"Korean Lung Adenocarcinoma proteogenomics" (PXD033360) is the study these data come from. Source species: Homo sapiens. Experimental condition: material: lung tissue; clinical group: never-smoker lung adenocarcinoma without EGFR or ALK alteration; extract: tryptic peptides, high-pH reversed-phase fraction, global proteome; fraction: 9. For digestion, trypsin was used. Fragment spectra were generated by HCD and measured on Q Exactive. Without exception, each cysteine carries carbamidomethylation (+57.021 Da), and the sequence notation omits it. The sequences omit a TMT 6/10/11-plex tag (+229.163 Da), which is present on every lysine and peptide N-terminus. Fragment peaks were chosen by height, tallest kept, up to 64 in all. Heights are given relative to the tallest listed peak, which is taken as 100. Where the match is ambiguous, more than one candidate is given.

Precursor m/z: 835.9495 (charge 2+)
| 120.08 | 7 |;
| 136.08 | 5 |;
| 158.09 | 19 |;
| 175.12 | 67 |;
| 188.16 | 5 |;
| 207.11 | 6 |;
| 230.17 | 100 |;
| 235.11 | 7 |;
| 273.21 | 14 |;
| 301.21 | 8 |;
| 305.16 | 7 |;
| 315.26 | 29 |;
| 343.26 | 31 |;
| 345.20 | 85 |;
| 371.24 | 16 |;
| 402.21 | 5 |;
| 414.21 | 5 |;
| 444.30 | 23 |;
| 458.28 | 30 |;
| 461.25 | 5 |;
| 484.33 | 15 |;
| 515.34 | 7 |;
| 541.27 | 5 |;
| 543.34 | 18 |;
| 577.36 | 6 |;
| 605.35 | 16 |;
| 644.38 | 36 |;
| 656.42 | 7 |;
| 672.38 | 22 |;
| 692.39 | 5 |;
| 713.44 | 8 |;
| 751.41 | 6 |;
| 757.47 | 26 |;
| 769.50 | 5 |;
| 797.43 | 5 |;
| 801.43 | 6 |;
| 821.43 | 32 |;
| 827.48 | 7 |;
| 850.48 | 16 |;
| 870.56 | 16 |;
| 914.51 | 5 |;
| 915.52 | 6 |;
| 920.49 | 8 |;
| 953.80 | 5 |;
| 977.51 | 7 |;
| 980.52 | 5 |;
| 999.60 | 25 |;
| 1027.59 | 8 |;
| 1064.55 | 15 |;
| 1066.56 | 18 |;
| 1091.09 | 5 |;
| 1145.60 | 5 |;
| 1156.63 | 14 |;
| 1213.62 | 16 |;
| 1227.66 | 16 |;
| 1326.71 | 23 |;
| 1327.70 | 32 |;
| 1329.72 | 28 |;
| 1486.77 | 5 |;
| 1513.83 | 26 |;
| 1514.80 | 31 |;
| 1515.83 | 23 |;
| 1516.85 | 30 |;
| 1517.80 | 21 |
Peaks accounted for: immonium F at 120.08, y1-NH3 at 158.09, y1 at 175.12, whole tag at 230.17, y2-NH3 at 305.16, b1 at 345.20, b2 at 458.28, a3 at 577.36, b3 at 605.35, b4 at 692.39, y7 at 751.41, b5 at 821.43, y8 at 850.48, b6 at 920.49, b7 at 977.51, b8 at 1064.55, y10 at 1066.56, b9-H2O at 1145.60, y11 at 1213.62, y12 at 1326.71
Candidate: DIFSEVGSVVSFR [99%]
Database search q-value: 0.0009 | Source protein: Cleavage stimulation factor subunit 2 tau variant (CSTF2T, Q9H0L4) | Precursor neutral mass: 1669.884 Da | Stretches of unproven order: V9-F12